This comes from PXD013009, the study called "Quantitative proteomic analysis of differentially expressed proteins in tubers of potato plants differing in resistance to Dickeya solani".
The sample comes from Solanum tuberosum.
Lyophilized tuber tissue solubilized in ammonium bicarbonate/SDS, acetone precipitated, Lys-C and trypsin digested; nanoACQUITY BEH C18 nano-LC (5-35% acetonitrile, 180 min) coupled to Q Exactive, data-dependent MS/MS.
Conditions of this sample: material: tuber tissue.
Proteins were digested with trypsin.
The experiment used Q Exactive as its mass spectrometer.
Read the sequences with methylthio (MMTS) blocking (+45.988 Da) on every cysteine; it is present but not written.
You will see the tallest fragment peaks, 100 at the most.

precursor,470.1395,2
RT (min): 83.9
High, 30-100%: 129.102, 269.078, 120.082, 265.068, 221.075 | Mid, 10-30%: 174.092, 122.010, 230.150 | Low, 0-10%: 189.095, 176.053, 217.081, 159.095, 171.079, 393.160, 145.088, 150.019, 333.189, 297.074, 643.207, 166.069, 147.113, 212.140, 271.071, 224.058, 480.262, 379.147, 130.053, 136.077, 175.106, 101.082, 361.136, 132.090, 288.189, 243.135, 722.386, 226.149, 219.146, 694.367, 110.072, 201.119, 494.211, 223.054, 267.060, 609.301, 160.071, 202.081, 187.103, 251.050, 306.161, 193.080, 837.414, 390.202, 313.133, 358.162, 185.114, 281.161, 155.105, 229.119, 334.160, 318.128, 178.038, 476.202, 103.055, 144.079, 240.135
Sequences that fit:
  CFCTKPC (confidence 0.95)
Modifications: only the fixed ones
Formula: C36H58N8O9S6
Error: -0.7 ppm
Cleavages seen: 4 of 6
Precursor neutral mass: 938.264 Da
Matched peaks: immonium F (120.082), a1 (122.010), y2 (265.068), a2 (269.078), b2 (297.074), internal-CTK-H2O (361.136), internal-CTK (379.147), y3 (393.160), y4-H2O (476.202), y4 (494.211), y5 (643.207)